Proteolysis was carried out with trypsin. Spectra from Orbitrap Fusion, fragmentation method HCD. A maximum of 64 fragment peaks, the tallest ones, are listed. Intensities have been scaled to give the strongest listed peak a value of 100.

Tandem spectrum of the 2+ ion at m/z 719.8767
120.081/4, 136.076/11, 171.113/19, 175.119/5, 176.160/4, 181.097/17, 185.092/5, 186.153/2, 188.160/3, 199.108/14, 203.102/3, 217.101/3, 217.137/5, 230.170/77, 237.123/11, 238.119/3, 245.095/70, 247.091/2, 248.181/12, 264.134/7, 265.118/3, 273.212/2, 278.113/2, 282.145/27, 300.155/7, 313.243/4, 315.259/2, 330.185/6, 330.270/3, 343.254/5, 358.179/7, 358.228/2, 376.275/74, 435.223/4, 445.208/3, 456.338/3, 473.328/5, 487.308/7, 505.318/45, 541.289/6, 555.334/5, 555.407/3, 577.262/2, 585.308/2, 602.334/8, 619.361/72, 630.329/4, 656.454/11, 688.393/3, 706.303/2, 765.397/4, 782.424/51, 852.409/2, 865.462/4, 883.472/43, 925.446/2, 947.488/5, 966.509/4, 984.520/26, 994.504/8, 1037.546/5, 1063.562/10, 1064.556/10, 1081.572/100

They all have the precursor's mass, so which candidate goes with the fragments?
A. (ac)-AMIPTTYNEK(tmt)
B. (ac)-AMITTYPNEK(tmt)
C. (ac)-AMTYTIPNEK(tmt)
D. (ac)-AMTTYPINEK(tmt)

A, peptide (ac)-AMIPTTYNEK(tmt). The matched b and y ions number 10 for A, 7 for B, 4 for C and 4 for D.

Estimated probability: 0.99
Interpreted peaks: 136.08 imm(Y); 171.11 int. PT-CO; 181.10 int. PT-H2O; 185.09 int. TT-H2O; 199.11 int. PT; 203.10 int. TT; 217.10 a2; 230.17 intact tag; 237.12 int. TY-CO; 245.10 b2; 265.12 int. TY; 278.11 int. YN; 282.15 int. PTT-H2O; 300.16 int. PTT; 330.19 a3; 358.18 b3; 376.28 y1; 487.31 y2-H2O; 505.32 y2; 541.29 y7(2+); 577.26 int. PTTYN; 602.33 y3-NH3; 619.36 y3; 706.30 int. PTTYNE; 765.40 y4-NH3; 782.42 y4; 865.46 y5-H2O; 883.47 y5; 966.51 y6-H2O; 984.52 y6; 1063.56 y7-H2O; 1064.56 y7-H2O iso1; 1081.57 y7